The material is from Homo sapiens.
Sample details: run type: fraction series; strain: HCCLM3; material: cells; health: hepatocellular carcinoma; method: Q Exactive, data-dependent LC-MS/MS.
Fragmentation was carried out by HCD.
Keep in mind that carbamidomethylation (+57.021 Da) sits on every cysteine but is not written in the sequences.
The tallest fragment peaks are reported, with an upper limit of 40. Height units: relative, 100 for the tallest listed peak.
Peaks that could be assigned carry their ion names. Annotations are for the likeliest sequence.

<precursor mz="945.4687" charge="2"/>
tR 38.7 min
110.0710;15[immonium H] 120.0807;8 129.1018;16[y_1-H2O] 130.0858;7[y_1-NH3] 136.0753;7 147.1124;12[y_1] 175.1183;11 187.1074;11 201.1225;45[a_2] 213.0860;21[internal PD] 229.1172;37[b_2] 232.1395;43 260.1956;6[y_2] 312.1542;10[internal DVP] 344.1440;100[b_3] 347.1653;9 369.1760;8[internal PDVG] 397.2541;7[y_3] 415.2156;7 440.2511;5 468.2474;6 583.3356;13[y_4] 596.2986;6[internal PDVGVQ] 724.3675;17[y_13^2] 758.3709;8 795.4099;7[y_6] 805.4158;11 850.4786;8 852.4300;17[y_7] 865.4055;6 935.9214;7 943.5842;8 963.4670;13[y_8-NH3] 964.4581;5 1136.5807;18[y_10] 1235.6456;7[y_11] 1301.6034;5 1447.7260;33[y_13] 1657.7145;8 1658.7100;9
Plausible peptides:
* DIDVPDVGVQGPDWHLK 99%
PTMs: none; Mass error: -4.8 ppm; Bond coverage: 11 of 16; From protein: Neuroblast differentiation-associated protein AHNAK (AHNAK, Q09666); Location: 3005-3021; Protein's organism: Homo sapiens; Order not fixed by the main ion series: D1-I2, P5-D6, G8-Q10, P12-D13